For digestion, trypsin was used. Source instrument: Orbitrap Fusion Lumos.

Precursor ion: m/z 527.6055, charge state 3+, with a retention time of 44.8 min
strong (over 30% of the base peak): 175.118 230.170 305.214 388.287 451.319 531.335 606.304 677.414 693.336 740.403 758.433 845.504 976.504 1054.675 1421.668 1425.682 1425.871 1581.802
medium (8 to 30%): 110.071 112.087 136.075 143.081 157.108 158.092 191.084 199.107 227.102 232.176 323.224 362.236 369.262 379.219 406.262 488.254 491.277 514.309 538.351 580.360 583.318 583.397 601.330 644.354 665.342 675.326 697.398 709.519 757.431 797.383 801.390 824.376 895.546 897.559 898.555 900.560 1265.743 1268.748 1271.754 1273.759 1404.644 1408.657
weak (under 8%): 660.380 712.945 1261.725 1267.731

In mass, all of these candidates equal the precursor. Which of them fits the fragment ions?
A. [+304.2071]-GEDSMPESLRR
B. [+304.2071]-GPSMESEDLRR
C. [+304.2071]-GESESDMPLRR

[+304.2071]-GEDSMPESLRR, labeled A. b and y ions with a match: 11 for A, 2 for B and 3 for C.

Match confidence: 99%
Peak annotations:
b3: 606.304
b4: 693.336
y1: 175.118
y6-NH3: 740.403
tag ion: 305.214
y4: 531.335
y4-NH3: 514.309
b4-H2O: 675.326
y6^2: 379.219
internal-PESLR: 583.318
b2: 491.277
y6: 757.431
y8^2: 488.254
a4: 665.342
b1: 362.236
b5: 824.376
y1-NH3: 158.092
imm R-NH3: 112.087
y1-H2O: 157.108
y5: 660.380